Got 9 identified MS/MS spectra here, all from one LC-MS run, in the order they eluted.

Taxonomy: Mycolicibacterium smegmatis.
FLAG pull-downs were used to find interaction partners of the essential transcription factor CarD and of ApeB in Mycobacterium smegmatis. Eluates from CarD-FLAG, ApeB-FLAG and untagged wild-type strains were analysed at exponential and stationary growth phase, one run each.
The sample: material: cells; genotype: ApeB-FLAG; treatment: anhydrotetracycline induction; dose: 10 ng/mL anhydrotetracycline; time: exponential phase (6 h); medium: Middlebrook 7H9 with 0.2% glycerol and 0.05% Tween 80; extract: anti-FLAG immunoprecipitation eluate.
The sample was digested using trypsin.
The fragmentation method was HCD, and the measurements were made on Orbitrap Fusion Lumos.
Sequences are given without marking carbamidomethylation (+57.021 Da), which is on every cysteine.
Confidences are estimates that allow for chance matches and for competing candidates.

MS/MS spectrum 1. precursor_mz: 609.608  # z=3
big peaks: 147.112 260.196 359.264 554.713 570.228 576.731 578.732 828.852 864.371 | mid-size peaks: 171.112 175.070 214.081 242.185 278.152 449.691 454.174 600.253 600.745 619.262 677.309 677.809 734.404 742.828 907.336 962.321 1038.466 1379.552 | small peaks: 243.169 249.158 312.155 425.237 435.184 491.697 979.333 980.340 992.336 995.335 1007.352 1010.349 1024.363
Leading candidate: VAGDMSEVGSRAEMEMK 90%
Peak identities: 147.11 (y1); 278.15 (y2); 1038.47 (y9); 677.31 (y12^2+); 742.83 (y13^2+); 828.85 (y15^2+); 864.37 (y16^2+); 171.11 (b2); 677.81 (y12^2+ isotope)

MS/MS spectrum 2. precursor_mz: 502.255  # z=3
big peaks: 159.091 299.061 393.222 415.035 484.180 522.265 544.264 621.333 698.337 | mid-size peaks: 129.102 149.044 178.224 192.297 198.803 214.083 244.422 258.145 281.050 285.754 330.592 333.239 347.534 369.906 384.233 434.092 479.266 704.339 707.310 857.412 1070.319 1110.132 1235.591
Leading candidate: RINCPGWVEAFR 99%
Peak identities: 393.22 (y3); 522.27 (y4); 621.33 (y5); 384.23 (b3); 544.26 (b4); 698.34 (b6); 159.09 (imm W)

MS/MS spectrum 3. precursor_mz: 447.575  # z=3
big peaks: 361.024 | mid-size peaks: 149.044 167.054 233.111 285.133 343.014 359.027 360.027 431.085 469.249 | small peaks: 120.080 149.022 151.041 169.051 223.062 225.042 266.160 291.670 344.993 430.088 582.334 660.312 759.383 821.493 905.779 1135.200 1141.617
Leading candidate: FHLFDVIGQHK 90%
Peak identities: 469.25 (y4); 582.33 (y5); 291.67 (y5^2+); 285.13 (b2); 660.31 (b5); 759.38 (b6); 266.16 (y2-H2O); 120.08 (imm F)

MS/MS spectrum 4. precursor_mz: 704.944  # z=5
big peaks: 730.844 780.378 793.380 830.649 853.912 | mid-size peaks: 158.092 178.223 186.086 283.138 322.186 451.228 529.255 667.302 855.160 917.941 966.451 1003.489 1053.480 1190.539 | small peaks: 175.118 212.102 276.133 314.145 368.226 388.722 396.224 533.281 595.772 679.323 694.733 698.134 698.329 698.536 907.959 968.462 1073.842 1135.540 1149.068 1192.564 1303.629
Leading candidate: NAQEAHEAIRPAGDVFQTPGQLHSALDTDEFR 90%
Peak identities: 175.12 (y1); 322.19 (y2); 451.23 (y3); 667.30 (y5); 966.45 (y8); 1053.48 (y9); 1190.54 (y10); 595.77 (y10^2+); 1303.63 (y11); 793.38 (y14^2+); 529.26 (y14^3+); 186.09 (b2); 314.15 (b3); 730.84 (b14^2+); 780.38 (b15^2+); 853.91 (b16^2+); 917.94 (b17^2+); 968.46 (b18^2+); 1192.56 (y22-NH3^2+); 158.09 (a2); 276.13 (int FQ); 283.14 (int PGQ); 396.22 (int PGQL); 533.28 (int PGQLH)

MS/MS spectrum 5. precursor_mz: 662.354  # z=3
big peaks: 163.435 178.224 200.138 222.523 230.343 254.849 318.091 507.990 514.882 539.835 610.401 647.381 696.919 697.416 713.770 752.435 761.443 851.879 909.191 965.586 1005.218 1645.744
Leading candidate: SDDFQVSQLGANLPKPLR 90%
Peak identities: 610.40 (y5); 965.59 (y9); 539.84 (y10^2+); 647.38 (y12^2+); 696.92 (y13^2+); 318.09 (b3); 752.44 (y14-NH3^2+); 697.42 (y13^2+ isotope)

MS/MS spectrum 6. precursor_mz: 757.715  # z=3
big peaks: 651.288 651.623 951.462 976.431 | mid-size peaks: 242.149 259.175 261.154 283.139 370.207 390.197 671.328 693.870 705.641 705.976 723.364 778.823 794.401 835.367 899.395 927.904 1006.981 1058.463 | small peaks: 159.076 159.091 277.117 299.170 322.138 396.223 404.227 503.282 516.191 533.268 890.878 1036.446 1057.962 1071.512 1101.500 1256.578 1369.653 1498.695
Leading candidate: AGLQPSTDDVRDLAGEIEWAK 90%
Peak identities: 404.23 (y3); 533.27 (y4); 693.87 (y12^2+); 951.46 (y17^2+); 242.15 (b3); 370.21 (b4); 1006.98 (y18-NH3^2+); 299.17 (int GLQ); 396.22 (int GLQP); 516.19 (int PSTDD); 159.09 (imm W)
Probable co-eluting peptide: SAYPGQITSNM[Oxidation]FCAGYLEGGK (3+), giving 159.08 (b2); 261.15 (y3); 322.14 (b3); 390.20 (y4); 503.28 (y5); 723.36 (y7); 794.40 (y8); 1101.50 (y10)

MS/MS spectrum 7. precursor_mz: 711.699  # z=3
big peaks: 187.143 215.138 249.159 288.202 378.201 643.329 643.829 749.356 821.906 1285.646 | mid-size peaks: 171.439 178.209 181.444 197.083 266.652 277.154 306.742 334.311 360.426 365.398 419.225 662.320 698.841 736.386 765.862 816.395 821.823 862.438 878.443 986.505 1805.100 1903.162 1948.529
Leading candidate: TIYILDEPTTGLHFEDIR 90%
Peak identities: 288.20 (y2); 816.40 (y6); 986.51 (y8); 1285.65 (y11); 643.33 (y11^2+); 821.91 (y14^2+); 878.44 (y15^2+); 215.14 (b2); 378.20 (b3); 662.32 (y5-NH3); 698.84 (y12-H2O^2+); 187.14 (a2); 249.16 (int IY-CO); 277.15 (int IY); 643.83 (y11^2+ isotope)

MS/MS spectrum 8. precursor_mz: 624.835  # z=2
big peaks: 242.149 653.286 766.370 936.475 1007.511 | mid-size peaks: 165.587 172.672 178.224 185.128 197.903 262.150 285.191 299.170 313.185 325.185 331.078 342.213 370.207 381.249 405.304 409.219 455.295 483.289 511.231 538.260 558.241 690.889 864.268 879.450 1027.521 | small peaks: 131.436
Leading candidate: AGLAGLLDEFSR 99%
Peak identities: 262.15 (y2); 409.22 (y3); 538.26 (y4); 653.29 (y5); 766.37 (y6); 879.45 (y7); 936.48 (y8); 1007.51 (y9); 242.15 (b3); 313.19 (b4); 370.21 (b5); 483.29 (b6); 285.19 (a4); 342.21 (a5); 455.30 (a6); 185.13 (int LA); 299.17 (int GLAG)

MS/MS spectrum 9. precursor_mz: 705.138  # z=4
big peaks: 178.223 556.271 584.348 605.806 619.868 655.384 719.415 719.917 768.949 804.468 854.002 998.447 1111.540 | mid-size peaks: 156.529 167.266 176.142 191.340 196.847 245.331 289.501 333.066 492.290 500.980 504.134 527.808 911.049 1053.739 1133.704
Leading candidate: SDAPRGEDAVLVAVQAALAGRPGVLTGAR 90%
Peak identities: 492.29 (y10^2+); 527.81 (y11^2+); 584.35 (y12^2+); 619.87 (y13^2+); 655.38 (y14^2+); 719.42 (y15^2+); 768.95 (y16^2+); 804.47 (y17^2+); 854.00 (y18^2+); 998.45 (b10); 1111.54 (b11); 556.27 (b11^2+); 605.81 (b12^2+); 719.92 (y15^2+ isotope)